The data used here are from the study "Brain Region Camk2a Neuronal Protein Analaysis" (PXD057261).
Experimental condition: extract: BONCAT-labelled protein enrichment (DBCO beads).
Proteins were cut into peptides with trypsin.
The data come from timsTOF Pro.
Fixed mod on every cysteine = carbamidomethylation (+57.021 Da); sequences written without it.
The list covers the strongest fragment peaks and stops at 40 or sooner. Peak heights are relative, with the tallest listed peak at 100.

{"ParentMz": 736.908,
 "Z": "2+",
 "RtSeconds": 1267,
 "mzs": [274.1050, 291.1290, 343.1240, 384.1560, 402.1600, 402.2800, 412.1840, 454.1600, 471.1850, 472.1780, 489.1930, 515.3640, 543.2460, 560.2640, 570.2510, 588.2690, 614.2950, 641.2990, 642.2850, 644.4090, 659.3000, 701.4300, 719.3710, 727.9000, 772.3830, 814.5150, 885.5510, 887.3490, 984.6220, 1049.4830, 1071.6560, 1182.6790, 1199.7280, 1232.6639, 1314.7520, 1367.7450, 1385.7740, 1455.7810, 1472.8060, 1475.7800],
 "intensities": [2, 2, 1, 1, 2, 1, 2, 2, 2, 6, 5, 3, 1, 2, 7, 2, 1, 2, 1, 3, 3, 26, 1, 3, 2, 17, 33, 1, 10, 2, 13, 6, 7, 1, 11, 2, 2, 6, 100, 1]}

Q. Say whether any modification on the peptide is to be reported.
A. No modifications to list.

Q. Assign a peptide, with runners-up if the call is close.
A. SADQSVALGELVKR
Estimated confidence: firm, 99%

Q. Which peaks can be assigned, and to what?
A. b3 274.1050, b4-H2O 384.1560, b4 402.1600, y3 402.2800, b5-H2O 471.1850, b5 489.1930, y4 515.3640, a6 560.2640, b6-H2O 570.2510, b6 588.2690, y5 644.4090, b7 659.3000, y6 701.4300, precursor-H2O²⁺ 727.9000, b8 772.3830, y7 814.5150, y8 885.5510, y9 984.6220, y10 1071.6560, y11-NH3 1182.6790, y12 1314.7520, y13 1385.7740, precursor 1472.8060

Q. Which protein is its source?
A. Heat shock 70 kDa protein 12A (Hspa12a, Q8K0U4), residues 573 to 586.

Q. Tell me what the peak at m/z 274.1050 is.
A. Peak m/z 274.1050 -> b3: the first 3 residues (SAD), charge 1+.